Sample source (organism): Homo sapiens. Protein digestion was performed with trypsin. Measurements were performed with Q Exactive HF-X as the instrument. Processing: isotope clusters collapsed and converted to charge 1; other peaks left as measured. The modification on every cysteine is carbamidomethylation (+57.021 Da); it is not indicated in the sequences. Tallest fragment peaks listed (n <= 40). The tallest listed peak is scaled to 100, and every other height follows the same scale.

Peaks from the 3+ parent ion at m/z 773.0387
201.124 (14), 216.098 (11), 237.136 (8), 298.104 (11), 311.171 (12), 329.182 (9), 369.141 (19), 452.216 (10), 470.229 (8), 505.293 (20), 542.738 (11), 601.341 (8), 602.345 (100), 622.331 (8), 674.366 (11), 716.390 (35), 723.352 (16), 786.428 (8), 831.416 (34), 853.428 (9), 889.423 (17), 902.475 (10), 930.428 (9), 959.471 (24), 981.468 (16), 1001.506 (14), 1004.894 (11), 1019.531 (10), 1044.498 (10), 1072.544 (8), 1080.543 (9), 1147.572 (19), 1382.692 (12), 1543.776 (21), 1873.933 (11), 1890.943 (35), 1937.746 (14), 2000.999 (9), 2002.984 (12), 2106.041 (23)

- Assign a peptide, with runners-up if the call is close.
  1. LSQLEEHLS(ph)QLQDNPPQEK(+4) (prob. 99%)

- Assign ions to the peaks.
  505.293 -> y4 | 602.345 -> y5 | 716.390 -> y6 | 831.416 -> y7 | 959.471 -> y8 | 201.124 -> b2 | 329.182 -> b3 | 1890.943 -> y16-98 | 2106.041 -> y18-98 | 311.171 -> b3-18 | 1147.572 -> b10-98 | 216.098 -> internal SQ | 452.216 -> internal PPQE

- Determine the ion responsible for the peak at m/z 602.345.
  Peak m/z 602.345 -> y5: the last 5 residues (PPQEK), charge 1+.

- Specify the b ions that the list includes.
  b2 and b3.

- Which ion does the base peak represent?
  The ion observed at m/z 602.345 is y5. It represents the last 5 residues (PPQEK), charge 1+.